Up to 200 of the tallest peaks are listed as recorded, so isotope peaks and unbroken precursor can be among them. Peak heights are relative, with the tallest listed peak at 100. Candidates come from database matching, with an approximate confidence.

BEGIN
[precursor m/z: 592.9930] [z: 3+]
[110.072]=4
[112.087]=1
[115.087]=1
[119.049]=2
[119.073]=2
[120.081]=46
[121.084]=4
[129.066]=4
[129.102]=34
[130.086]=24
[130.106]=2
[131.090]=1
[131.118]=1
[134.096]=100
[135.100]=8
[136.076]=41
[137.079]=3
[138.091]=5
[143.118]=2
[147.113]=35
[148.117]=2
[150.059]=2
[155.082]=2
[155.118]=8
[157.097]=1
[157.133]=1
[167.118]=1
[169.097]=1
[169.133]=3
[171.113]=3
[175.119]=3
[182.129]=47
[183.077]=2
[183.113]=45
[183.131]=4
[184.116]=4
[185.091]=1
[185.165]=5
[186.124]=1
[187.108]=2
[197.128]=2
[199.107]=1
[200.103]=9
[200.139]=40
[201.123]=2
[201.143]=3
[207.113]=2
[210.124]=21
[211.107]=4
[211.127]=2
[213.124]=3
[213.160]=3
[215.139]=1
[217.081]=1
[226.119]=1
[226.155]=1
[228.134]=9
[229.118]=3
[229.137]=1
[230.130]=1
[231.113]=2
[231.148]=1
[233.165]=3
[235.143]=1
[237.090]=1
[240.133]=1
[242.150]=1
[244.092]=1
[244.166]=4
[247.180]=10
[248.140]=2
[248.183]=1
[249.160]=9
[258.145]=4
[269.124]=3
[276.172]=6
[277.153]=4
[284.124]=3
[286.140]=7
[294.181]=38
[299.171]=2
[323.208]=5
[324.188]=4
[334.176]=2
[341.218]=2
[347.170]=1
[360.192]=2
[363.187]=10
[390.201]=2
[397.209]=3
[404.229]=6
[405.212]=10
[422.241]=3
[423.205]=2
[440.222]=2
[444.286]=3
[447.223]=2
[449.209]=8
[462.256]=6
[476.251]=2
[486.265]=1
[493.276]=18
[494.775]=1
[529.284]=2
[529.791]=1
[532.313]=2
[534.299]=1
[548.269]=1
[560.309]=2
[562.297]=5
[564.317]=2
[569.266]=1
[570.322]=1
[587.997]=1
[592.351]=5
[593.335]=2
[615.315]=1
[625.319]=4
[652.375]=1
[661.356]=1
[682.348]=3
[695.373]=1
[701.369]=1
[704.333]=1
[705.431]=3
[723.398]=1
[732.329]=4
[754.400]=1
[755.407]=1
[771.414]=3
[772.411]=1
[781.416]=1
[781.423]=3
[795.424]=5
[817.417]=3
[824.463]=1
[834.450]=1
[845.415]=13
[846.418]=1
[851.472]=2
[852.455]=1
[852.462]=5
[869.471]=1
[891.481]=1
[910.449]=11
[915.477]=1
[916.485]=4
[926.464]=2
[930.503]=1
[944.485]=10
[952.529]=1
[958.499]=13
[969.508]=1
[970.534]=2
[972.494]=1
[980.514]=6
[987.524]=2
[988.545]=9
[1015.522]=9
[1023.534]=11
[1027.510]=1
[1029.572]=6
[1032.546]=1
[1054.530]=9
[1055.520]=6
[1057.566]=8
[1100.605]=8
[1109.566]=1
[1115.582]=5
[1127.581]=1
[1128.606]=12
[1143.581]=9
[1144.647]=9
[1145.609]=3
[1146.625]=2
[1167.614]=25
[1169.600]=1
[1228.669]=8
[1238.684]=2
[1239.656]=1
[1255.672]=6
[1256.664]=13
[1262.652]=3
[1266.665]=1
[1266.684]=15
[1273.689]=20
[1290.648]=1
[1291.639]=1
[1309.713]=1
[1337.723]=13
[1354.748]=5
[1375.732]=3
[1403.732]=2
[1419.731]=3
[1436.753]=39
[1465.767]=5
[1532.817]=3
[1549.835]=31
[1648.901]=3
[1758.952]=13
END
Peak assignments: 112.087 imm(R-NH3) | 120.081 imm(F) | 121.084 imm(F) iso1 | 129.102 y1-H2O | 130.086 y1-NH3 | 130.106 y1-H2O iso1 | 131.090 y1-NH3 iso1 | 136.076 imm(Y) | 137.079 imm(Y) iso1 | 143.118 internal-VA-CO | 147.113 y1 | 148.117 y1 iso1 | 155.082 internal-PG | 171.113 internal-VA | 185.165 internal-VL-CO | 200.103 internal-AQ | 200.139 a2 | 201.143 a2 iso1 | 210.124 b2-H2O | 211.107 b2-NH3 | 211.127 b2-H2O iso1 | 213.160 internal-VL | 228.134 b2 | 229.137 b2 iso1 | 276.172 y2-H2O | 277.153 y2-NH3 | 284.124 internal-PGE | 294.181 y2 | 299.171 internal-VAQ | 323.208 b3-H2O | 324.188 b3-NH3 | 341.218 b3 | 347.170 internal-AQF | 397.209 internal-PGEL | 404.229 y3-H2O | 405.212 y3-NH3 | 422.241 y3 | 440.222 internal-ERPG | 476.251 y4-NH3 | 493.276 y4 | 494.775 y9++ | 562.297 internal-LYER | 564.317 y10-NH3++ | 615.315 b5-H2O | 705.431 y6 | 771.414 b6-H2O | 772.411 b6-H2O iso1 | 970.534 y9-H2O | 988.545 y9 | 1054.530 b9-H2O | 1055.520 b9-NH3 | 1144.647 y10 | 1167.614 b10-H2O | 1255.672 y11-H2O | 1256.664 y11-NH3 | 1266.684 b11-H2O | 1273.689 y11 | 1337.723 b12-H2O | 1419.731 y12-NH3 | 1436.753 y12 | 1465.767 b13-H2O | 1532.817 y13-NH3 | 1549.835 y13 | 1648.901 y14
Top candidate: QVLYERPGELVAQFK, very high
PTMs: none
Calculated monoisotopic mass: 1775.9570 Da
Matched intensity: 51%
Bond coverage: 11 of 14
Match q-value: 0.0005
Precursor neutral mass: 1775.957 Da
Cleavage: one end was not made by the enzyme
Order taken from the database: P7-E9, L10-V11

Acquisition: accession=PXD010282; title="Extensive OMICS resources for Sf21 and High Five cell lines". The study's record names Spodoptera frugiperda and Trichoplusia ni. Recorded for this sample: strain: Sf21; material: cells; extract: tryptic peptides, high pH reversed-phase prefractionated; method: MaxQuant Andromeda peak list, HCD FTMS. The protease used was trypsin. Note that fragments of known charge are reported as if singly charged.